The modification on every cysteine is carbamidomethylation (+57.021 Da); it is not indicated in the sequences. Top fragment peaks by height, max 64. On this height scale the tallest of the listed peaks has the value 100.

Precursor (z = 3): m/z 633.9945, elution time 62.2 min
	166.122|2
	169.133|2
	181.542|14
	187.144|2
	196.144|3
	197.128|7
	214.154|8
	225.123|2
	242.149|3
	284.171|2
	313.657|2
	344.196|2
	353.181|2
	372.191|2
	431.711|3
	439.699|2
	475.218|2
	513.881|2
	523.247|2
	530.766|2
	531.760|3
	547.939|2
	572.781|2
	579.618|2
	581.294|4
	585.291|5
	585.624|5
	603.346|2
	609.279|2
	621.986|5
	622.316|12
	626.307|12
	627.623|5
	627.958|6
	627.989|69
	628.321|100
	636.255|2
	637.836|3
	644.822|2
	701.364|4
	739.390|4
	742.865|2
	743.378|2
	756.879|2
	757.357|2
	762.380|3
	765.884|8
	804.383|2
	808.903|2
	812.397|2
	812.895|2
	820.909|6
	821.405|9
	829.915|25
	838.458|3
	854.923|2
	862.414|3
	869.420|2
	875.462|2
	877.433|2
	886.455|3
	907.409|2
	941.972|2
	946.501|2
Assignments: a2 at 214.15, b2-NH3 at 225.12, b2 at 242.15, y2 at 284.17, y5^2 at 313.66, b3-NH3 at 353.18, y5-NH3 at 609.28, y5 at 626.31, prec-H2O^3 at 627.99, prec-NH3^3 at 628.32, y11^2 at 644.82, y12^2 at 701.36, y6 at 739.39, y13-H2O^2 at 756.88, y13^2 at 765.88, y14-H2O^2 at 820.91, y14-NH3^2 at 821.41, y14^2 at 829.92, y7 at 838.46, b15^2 at 877.43, y15^2 at 886.46
Putative peptide: QIQELVEAIVLPMNHK with a calcium ion in place of two protons (+37.947 Da); the site is not settled
How sure: strong, 90%
Species: Homo sapiens
Observed mass: 1898.962 Da

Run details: Sample: Homo sapiens. Recorded for this sample: treatment: in situ SDA crosslinking with UV; fraction: SEC fraction 8. Proteolysis: trypsin. Acquisition instrument: Orbitrap Eclipse.